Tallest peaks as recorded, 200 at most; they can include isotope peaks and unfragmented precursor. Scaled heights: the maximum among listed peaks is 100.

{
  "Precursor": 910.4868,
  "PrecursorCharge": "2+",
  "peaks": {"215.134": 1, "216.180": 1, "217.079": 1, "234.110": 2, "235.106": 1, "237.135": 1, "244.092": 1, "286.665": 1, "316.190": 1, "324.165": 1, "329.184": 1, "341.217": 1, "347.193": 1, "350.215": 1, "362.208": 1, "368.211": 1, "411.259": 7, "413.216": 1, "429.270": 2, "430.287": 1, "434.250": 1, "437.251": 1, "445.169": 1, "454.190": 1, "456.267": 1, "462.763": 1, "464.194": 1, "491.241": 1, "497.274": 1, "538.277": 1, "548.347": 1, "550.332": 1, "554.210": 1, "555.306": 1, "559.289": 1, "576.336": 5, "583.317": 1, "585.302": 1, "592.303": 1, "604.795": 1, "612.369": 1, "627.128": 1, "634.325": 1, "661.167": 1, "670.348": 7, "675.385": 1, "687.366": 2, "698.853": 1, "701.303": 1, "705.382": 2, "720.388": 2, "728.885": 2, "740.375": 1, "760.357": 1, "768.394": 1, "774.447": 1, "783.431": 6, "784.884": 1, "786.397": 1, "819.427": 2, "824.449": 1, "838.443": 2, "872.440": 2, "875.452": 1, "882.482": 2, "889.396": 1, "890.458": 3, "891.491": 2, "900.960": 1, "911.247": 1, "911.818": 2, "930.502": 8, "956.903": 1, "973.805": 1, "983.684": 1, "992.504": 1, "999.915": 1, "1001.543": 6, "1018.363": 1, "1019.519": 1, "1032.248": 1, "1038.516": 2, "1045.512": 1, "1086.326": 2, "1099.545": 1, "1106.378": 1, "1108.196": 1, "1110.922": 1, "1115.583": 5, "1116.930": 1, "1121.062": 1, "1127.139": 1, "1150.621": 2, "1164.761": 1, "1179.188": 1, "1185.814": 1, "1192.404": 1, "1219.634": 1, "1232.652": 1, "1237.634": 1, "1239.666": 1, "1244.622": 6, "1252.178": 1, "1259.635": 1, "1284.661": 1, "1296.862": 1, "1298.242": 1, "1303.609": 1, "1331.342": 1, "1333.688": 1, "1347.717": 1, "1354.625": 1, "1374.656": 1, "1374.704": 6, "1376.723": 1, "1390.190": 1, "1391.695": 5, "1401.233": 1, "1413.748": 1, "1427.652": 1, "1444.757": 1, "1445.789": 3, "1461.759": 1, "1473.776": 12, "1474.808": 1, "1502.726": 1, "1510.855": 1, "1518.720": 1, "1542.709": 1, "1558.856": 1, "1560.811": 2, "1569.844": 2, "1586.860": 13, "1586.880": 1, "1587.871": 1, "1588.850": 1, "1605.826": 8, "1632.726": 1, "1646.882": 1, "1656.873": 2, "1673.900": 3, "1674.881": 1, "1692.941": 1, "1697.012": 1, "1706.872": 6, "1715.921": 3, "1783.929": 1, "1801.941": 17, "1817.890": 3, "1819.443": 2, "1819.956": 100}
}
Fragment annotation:
  217.079 y2-NH3
  234.110 y2
  237.135 internal HV
  244.092 internal EN
  324.165 internal SHV
  329.184 y3-H2O
  347.193 y3
  362.208 internal K(hib)F
  411.259 b3-H2O
  429.270 b3
  437.251 internal LSHV
  548.347 a4
  576.336 b4
  583.317 y5
  670.348 y6
  687.366 b5-H2O
  705.382 b5
  728.885 b12-NH3 2+
  783.431 y7
  819.427 b6
  872.440 b7-H2O
  890.458 b7
  930.502 y8
  1001.543 y9
  1019.519 b8-H2O
  1115.583 y10
  1150.621 b9
  1219.634 b10-H2O
  1237.634 b10
  1244.622 y11
  1374.656 y12-NH3
  1374.704 b11
  1391.695 y12
  1473.776 b12
  1558.856 a13
  1569.844 b13-NH3
  1586.860 b13
  1587.871 b13 isotope
  1605.826 y13
  1656.873 b14-NH3
  1673.900 b14
  1706.872 y14
  1819.956 p
Hits:
- ITK(hib)FENAFLSHVISQ - 0.90
Modifications: hydroxyisobutyrylation on K3
Error: +4.1 ppm
Matched intensity: 68%
Species: Mus musculus
Cleavage: one end was not made by the enzyme

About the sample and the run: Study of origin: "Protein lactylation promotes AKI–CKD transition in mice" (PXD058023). The analysed material came from Mus musculus. Recorded for this sample: material: kidney. enzyme=trypsin. Instrument of acquisition: timsTOF Pro. Where isotope peaks gave a fragment's charge, it was converted to its singly charged m/z.